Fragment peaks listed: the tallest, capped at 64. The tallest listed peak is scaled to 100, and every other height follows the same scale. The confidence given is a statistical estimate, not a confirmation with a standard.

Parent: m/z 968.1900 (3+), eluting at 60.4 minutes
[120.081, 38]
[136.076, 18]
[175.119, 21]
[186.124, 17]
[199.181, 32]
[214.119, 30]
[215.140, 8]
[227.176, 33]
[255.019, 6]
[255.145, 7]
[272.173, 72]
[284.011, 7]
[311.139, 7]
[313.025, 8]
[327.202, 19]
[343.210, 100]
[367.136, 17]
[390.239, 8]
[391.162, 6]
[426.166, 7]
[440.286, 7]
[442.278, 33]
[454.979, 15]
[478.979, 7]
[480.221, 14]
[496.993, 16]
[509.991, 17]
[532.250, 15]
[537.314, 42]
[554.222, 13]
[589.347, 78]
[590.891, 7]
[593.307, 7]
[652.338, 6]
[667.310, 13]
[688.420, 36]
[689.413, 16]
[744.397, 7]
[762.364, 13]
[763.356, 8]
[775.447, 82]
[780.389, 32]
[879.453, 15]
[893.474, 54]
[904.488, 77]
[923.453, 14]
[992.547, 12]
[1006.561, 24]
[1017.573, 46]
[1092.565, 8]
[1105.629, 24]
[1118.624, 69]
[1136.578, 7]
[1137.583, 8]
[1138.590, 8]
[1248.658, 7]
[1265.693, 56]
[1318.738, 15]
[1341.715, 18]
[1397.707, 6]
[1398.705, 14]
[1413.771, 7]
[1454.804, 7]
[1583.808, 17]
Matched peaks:
mz,ion
175.119,y1
272.173,y2
343.210,y3
442.278,y4
589.347,y5
688.420,y6
775.447,y7
904.488,y8
1017.573,y9
1118.624,y10
1265.693,y11
1583.808,y14
227.176,b2
390.239,b3
537.314,b4
652.338,b5
780.389,b6
893.474,b7
1006.561,b8
1105.629,b9
1318.738,b11
255.145,y2-NH3
1248.658,y11-NH3
763.356,b6-NH3
199.181,a2
186.124,VN-CO internal
214.119,VN internal
215.140,TL internal
311.139,YF internal
327.202,LVN internal
391.162,FDQ internal
426.166,YFD internal
440.286,ILVN internal
554.222,YFDQ internal
120.081,imm F
136.076,imm Y
Suggested sequence: IIYFDQILVNVGNFFTLESVFVAPR with an M+1 precursor (fair); or IIYFDQILVN(deam)VGNFFTLESVFVAPR (speculative)
Protein's organism: Homo sapiens; Measured neutral mass: 2901.548 Da (M+1 peak)

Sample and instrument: Sample species: Homo sapiens. The peptides result from digestion with trypsin. Fragmented by HCD.